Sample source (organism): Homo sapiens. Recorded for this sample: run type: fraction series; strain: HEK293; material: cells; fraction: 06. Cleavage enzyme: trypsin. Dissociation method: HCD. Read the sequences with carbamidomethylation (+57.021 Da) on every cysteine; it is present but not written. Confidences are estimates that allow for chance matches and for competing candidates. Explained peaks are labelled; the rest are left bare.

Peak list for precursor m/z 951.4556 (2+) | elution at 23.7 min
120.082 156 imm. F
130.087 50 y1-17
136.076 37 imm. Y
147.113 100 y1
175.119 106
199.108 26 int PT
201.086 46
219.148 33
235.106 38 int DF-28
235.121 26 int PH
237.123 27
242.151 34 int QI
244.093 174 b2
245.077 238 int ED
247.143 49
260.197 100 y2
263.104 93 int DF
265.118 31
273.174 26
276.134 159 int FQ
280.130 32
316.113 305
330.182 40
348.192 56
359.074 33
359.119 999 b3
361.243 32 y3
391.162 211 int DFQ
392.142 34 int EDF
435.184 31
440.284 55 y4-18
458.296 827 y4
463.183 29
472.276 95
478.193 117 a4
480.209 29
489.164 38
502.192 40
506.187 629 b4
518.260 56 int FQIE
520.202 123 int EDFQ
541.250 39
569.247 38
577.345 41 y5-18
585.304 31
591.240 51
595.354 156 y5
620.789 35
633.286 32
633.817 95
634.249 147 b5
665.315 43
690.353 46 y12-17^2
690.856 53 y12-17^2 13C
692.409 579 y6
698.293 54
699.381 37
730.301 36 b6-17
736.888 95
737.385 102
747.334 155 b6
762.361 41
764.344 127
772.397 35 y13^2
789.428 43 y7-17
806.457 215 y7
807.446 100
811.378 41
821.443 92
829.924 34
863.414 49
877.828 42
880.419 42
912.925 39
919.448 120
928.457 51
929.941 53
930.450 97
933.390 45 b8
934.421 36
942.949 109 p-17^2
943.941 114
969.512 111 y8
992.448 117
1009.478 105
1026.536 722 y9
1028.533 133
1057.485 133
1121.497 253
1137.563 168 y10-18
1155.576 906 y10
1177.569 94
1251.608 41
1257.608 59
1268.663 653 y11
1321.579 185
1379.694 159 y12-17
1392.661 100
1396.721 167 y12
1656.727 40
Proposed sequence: (+43.01)-AEDFQIEGYNPHPTIK
How sure: almost certain, 99%
PTMs: carbamylation on the N-terminus; Monoisotopic mass: 1900.8955 Da; Precursor mass error: +0.6 ppm; Matched intensity: 69%; Cleavages seen: 14 of 15; Measured neutral mass: 1900.897 Da; Order taken from the database: A1-E2